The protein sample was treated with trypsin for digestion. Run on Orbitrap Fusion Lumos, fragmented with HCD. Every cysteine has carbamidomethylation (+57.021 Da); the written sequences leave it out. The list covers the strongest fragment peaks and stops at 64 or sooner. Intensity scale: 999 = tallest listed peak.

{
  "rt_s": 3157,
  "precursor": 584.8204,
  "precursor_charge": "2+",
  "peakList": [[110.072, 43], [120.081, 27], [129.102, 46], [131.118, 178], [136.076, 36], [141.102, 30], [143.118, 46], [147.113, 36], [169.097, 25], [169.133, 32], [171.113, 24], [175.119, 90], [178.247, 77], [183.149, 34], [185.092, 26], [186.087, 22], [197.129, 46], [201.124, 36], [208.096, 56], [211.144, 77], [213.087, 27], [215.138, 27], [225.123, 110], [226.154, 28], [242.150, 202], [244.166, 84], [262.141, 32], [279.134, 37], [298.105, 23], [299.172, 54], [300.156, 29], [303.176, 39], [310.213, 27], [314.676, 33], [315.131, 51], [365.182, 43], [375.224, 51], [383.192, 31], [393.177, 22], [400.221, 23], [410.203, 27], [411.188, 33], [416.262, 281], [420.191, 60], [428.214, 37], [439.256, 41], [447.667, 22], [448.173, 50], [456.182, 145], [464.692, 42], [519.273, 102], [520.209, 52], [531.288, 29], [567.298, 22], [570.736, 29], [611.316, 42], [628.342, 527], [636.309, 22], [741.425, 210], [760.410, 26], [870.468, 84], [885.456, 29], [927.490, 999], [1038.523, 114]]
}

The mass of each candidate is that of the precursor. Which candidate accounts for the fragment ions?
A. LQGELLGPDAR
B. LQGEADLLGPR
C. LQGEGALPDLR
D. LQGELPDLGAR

Result: D, LQGELPDLGAR. b and y ions matched to peaks: 9 for A, 7 for B, 7 for C and 12 for D.

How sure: 0.99
Fragment annotation: 143.118 -> int. LG-CO, 171.113 -> int. LG, 175.119 -> y1+, 183.149 -> int. LP-CO, 185.092 -> int. PD-CO, 186.087 -> int. QG, 211.144 -> int. LP, 213.087 -> int. PD, 225.123 -> b2-NH3+, 242.150 -> b2+, 299.172 -> b3+, 300.156 -> int. GEL, 303.176 -> y3+, 314.676 -> y6++, 315.131 -> int. QGE, 383.192 -> int. PDLG, 400.221 -> a4+, 410.203 -> b4-H2O+, 411.188 -> b4-NH3+, 416.262 -> y4+, 428.214 -> b4+, 439.256 -> int. LPDL, 519.273 -> y10-H2O++, 531.288 -> y5+, 611.316 -> y6-NH3+, 628.342 -> y6+, 741.425 -> y7+, 870.468 -> y8+, 927.490 -> y9+, 1038.523 -> y10-NH3+